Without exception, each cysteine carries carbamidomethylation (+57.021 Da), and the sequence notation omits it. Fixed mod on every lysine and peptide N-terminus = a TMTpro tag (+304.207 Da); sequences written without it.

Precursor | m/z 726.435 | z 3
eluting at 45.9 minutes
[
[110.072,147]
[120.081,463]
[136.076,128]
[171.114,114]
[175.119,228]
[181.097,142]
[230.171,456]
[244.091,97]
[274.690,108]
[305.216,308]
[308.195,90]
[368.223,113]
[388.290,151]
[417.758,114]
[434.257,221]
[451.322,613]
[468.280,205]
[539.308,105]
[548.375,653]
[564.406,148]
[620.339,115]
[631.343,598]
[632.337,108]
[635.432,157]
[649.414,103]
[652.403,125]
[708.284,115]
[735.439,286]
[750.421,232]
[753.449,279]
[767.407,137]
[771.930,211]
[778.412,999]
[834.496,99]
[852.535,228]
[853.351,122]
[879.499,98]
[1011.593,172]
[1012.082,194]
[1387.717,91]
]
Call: EWFKVEDAIK
Chance of being right: 0.99
PTMs: only the fixed ones | Chemical formula: C84[13C]21H164N16[15N]6O26 | Cleavages seen: 6 of 9 | Species: Mus musculus | Order not shown by the fragments: K4-D7
Fragment ions:
* 120.081 = Imm-F
* 305.216 = whole tag
* 434.257 = b1+
* 451.322 = y1+
* 564.406 = y2+
* 620.339 = b2+
* 767.407 = b3+
* 771.930 = b7++

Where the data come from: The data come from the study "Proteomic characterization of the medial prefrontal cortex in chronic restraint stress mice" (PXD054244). This one is from Mus musculus. Sample details: material: medial prefrontal cortex. Protease: trypsin. Spectrometer: Orbitrap Fusion Lumos.